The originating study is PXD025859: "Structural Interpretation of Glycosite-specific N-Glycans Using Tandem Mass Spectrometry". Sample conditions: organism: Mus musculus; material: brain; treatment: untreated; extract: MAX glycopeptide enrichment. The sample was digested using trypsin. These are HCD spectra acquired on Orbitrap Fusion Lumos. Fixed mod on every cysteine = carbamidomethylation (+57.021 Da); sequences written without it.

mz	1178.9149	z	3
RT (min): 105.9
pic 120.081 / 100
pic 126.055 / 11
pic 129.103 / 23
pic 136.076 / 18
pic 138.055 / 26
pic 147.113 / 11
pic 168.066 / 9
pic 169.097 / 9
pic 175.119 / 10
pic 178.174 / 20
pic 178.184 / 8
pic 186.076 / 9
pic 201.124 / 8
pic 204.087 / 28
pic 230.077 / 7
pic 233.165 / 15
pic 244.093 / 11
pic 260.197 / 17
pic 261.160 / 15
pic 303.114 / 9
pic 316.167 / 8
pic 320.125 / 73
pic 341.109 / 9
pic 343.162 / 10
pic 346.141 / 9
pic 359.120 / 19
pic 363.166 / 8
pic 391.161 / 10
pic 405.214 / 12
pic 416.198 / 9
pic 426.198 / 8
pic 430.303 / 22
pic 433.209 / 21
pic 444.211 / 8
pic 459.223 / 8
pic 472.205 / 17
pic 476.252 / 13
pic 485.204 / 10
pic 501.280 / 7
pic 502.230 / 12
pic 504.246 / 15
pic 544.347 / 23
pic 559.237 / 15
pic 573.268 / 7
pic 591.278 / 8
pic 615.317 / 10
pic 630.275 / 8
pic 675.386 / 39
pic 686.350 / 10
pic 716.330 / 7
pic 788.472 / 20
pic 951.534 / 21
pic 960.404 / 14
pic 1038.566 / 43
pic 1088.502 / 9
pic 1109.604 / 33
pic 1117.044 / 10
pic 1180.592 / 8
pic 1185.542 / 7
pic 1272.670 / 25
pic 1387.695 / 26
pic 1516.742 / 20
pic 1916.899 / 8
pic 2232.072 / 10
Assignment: GDFLASLENDIKPAFGTNQEDYASYIMNGIIK [very high]
Elemental formula: C158H240N38O52S; Backbone bonds with an ion: 19 of 31; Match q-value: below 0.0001; Precursor neutral mass: 3533.723 Da; Residues the ladder does not order: G1-F3, L7-I11, P13-F15, G16-Q19, G29-I30
Peak assignments:
pic 120.081 / 100 (immonium F)
pic 126.055 / 11 (unknown)
pic 129.103 / 23 (y1-18)
pic 136.076 / 18 (immonium Y)
pic 138.055 / 26 (unknown)
pic 147.113 / 11 (y1)
pic 168.066 / 9 (unknown)
pic 169.097 / 9 (internal-PA)
pic 175.119 / 10 (unknown)
pic 178.174 / 20 (unknown)
pic 178.184 / 8 (unknown)
pic 186.076 / 9 (unknown)
pic 201.124 / 8 (internal-SL)
pic 204.087 / 28 (unknown)
pic 230.077 / 7 (internal-ND)
pic 233.165 / 15 (internal-FL-28)
pic 244.093 / 11 (internal-EN)
pic 260.197 / 17 (y2)
pic 261.160 / 15 (internal-FL)
pic 303.114 / 9 (internal-MNG)
pic 316.167 / 8 (internal-PAF)
pic 320.125 / 73 (b3)
pic 341.109 / 9 (internal-END-18)
pic 343.162 / 10 (internal-NDI)
pic 346.141 / 9 (unknown)
pic 359.120 / 19 (internal-END)
pic 363.166 / 8 (unknown)
pic 391.161 / 10 (unknown)
pic 405.214 / 12 (a4)
pic 416.198 / 9 (internal-IMNG)
pic 426.198 / 8 (unknown)
pic 430.303 / 22 (y4)
pic 433.209 / 21 (b4)
pic 444.211 / 8 (internal-SLEN)
pic 459.223 / 8 (unknown)
pic 472.205 / 17 (internal-LEND)
pic 476.252 / 13 (a5)
pic 485.204 / 10 (internal-YASY)
pic 501.280 / 7 (unknown)
pic 502.230 / 12 (unknown)
pic 504.246 / 15 (b5)
pic 544.347 / 23 (y5)
pic 559.237 / 15 (unknown)
pic 573.268 / 7 (b6-18)
pic 591.278 / 8 (b6)
pic 615.317 / 10 (unknown)
pic 630.275 / 8 (unknown)
pic 675.386 / 39 (y6)
pic 686.350 / 10 (b7-18)
pic 716.330 / 7 (unknown)
pic 788.472 / 20 (y7)
pic 951.534 / 21 (y8)
pic 960.404 / 14 (unknown)
pic 1038.566 / 43 (y9)
pic 1088.502 / 9 (unknown)
pic 1109.604 / 33 (y10)
pic 1117.044 / 10 (unknown)
pic 1180.592 / 8 (y21^2)
pic 1185.542 / 7 (unknown)
pic 1272.670 / 25 (y11)
pic 1387.695 / 26 (y12)
pic 1516.742 / 20 (y13)
pic 1916.899 / 8 (y17)
pic 2232.072 / 10 (y20)